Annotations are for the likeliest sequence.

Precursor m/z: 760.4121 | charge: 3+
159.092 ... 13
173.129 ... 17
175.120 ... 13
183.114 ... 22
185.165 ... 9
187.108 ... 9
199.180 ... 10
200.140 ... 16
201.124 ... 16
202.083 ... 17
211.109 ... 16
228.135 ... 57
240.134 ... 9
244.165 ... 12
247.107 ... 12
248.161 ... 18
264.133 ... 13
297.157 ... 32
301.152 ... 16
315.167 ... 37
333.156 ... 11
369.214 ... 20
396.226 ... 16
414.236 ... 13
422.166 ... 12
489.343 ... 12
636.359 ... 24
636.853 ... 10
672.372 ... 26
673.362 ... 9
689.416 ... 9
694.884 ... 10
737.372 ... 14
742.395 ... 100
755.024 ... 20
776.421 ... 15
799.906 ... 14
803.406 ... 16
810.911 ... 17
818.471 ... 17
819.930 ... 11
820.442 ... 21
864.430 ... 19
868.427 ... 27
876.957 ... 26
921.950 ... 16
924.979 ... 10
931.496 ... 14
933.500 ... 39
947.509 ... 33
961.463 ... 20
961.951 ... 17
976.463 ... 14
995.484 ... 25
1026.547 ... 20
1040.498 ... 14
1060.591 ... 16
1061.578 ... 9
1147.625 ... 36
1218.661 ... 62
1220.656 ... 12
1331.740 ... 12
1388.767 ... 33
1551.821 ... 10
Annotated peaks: y2 = 248.161, y4 = 489.343, y6 = 689.416, y7 = 818.471, y8 = 947.509, y9 = 1060.591, y10 = 1147.625, y11 = 1218.661, y12 = 1331.740, y13 = 1388.767, y13 2+ = 694.884, y14 = 1551.821, y14 2+ = 776.421, y15 2+ = 819.930, y16 2+ = 876.957, y17 2+ = 933.500, y19 2+ = 1026.547, b2 = 228.135, b3 = 315.167, b4 = 414.236, b10 = 1061.578, y17-NH3 2+ = 924.979, b2-NH3 = 211.109, b3-H2O = 297.157, b4-H2O = 396.226, a2 = 200.140, internal-SI-CO = 173.129, internal-SI-H2O = 183.114, internal-SV = 187.108, internal-SI = 201.124, internal-NS = 202.083, internal-NSV = 301.152, internal-NSYG = 422.166
Ranked matches:
- INSVLNSYGIASIEEAEKITK (almost certain, 99%)
Molecular formula: C100H167N25O35
Error: +3.9 ppm
Share of listed intensity explained: 55%
Backbone bonds with an ion: 16 of 20
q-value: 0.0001
Residues whose order the peaks leave open: I1-N2, A16-E17, K18-I19, T20-K21

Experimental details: Proteins were cut into peptides with trypsin.